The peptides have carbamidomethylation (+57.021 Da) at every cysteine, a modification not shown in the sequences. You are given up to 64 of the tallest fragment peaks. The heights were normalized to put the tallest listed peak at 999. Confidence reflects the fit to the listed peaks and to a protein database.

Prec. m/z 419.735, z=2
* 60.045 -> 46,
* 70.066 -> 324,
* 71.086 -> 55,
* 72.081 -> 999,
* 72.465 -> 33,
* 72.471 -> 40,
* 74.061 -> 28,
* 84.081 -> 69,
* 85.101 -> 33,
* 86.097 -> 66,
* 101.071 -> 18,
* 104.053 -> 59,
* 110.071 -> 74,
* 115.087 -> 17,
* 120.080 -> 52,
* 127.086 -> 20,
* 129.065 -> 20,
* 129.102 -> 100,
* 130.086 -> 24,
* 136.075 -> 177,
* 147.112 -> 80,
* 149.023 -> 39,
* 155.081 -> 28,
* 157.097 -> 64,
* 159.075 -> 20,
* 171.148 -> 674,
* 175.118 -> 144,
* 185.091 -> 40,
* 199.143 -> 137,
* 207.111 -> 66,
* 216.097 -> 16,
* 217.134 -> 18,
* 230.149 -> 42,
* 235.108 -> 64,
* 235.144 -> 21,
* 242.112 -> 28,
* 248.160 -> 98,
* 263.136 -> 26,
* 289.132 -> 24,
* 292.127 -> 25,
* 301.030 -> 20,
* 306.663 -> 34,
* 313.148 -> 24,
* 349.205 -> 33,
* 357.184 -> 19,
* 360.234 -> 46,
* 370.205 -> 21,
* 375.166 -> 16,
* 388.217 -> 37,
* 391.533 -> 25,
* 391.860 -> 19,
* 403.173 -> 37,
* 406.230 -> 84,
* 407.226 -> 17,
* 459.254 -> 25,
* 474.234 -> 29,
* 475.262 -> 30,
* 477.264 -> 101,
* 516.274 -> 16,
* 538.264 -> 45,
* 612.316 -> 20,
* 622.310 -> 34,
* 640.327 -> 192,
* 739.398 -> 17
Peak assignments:
- 72.081: Imm-V
- 171.148: a2
- 640.327: y6
- 136.075: Imm-Y
- 199.143: b2
- 477.264: y5
- 129.102: y1-H2O
- 248.160: y2
- 406.230: y4
- 147.112: y1
- 84.081: Imm-K-NH3
- 207.111: int. YA-CO
- 235.108: int. YA
- 230.149: y2-H2O
- 388.217: y4-H2O
- 349.205: y3
- 74.061: Imm-T
- 263.136: int. VY
- 292.127: int. YAG
- 459.254: y5-H2O
- 130.086: y1-NH3
- 235.144: int. VY-CO
- 370.205: y7 2+
- 129.065: int. AG
- 159.075: int. GT
- 101.071: int. AG-CO
- 739.398: y7
Call: VVYAGTTK
How sure: almost certain
Theoretical neutral mass: 837.4596 Da
Backbone bonds with an ion: 7 of 7
Protein match: BNR repeat protein (NITMOv2_0429, A0A0K2G7F3)
Species: Nitrospira moscoviensis
Observed mass: 837.455 Da
Order not fixed by the main ion series: none
Probable co-eluting peptide: SPGASFTHDKGR (3+), giving y1 175.118, b2 185.091, b3 242.112, b4 313.148, y3 360.234, y4 475.262, y5 612.316

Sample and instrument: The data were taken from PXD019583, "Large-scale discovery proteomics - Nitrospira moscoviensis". This one is from Nitrospira moscoviensis. Sample conditions: run type: fraction series; strain: M-1; genome: NZ_CP011801.1; material: cells; medium: NOB mineral salts medium with nitrite; setting: membrane bioreactor, steady state; extract: soluble protein fraction, high pH reversed-phase fractionated; fraction: high pH fraction 3. The digestion used trypsin. The spectra were recorded on Q Exactive.